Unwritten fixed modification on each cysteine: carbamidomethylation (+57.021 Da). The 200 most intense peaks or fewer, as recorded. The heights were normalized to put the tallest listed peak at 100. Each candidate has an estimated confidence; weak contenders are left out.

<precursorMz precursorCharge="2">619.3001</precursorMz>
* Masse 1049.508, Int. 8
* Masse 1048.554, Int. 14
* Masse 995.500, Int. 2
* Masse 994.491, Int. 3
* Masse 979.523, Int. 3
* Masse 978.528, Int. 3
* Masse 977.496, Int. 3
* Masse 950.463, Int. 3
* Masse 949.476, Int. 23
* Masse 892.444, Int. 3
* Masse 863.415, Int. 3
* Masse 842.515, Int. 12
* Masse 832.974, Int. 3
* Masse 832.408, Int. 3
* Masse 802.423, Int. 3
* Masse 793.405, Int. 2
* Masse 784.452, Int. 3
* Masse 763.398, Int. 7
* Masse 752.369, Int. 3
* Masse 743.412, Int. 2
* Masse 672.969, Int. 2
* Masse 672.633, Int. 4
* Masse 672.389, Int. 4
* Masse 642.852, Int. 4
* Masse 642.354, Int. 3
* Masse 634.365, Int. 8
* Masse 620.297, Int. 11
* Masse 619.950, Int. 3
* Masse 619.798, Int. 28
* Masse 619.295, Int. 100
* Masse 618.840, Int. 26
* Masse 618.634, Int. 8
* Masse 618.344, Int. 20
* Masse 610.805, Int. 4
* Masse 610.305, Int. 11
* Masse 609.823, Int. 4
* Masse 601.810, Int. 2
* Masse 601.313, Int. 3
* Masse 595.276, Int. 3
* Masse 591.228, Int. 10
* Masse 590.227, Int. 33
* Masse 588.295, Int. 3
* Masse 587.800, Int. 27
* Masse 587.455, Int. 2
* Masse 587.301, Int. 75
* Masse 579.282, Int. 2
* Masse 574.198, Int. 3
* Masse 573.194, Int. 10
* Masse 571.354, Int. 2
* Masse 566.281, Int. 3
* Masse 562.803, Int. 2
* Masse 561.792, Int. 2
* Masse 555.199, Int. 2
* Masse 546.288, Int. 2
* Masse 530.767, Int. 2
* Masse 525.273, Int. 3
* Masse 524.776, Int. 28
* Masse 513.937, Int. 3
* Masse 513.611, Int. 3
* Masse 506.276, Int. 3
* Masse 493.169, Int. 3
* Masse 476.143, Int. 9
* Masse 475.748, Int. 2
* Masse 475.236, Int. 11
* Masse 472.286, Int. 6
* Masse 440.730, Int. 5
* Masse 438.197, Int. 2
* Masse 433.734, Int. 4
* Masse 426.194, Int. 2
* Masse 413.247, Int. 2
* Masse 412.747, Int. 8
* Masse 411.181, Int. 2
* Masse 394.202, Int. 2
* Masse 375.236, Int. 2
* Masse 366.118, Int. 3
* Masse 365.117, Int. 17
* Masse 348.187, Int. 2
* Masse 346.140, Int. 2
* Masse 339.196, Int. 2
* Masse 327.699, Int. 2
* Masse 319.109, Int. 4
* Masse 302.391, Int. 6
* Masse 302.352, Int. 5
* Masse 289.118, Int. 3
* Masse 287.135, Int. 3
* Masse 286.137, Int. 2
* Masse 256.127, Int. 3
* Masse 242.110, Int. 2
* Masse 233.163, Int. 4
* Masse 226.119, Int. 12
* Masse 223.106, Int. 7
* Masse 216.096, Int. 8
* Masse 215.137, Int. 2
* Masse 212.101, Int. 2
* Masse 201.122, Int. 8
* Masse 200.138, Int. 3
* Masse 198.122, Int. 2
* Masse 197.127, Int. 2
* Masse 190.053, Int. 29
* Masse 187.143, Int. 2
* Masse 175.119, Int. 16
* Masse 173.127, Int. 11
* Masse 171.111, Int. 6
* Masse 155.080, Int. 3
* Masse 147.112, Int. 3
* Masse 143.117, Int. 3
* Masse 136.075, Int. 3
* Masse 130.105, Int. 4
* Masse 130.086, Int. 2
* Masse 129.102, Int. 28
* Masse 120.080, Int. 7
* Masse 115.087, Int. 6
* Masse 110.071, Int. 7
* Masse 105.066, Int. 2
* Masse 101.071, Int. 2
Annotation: prec++ 619.295, prec-CH4SO++ 587.301, b1 190.053, y9++ 524.776, prec++ isotope 619.798, prec-CH4SO++ isotope 587.800, y8 949.476, y1 175.119, y9 1048.554, prec-H2O++ 610.305, prec++ 2nd isotope 620.297, y8++ 475.236, y5 634.365, y6 763.398, prec-H2O++ isotope 610.805, y4 506.276, b2 289.118, y9++ isotope 525.273, y7 892.444, internal VGE 286.137, b3 346.140, y3 375.236
Match: [+42.0106]-M[+15.9949]VGEEKMSLR (0.99)
Chemical formula: C50H88N14O18S2
Calculated mass: 1236.5842 Da
Share of listed intensity explained: 47%
Protein: Sterol O-acyltransferase 1 (SOAT1, P35610)
Protein positions: 1-10
Precursor neutral mass: 1236.586 Da

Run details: Biological source: Homo sapiens. The sample: material: cultured breast cancer cells. Enzyme used for proteolysis: trypsin. Fragmentation type: HCD.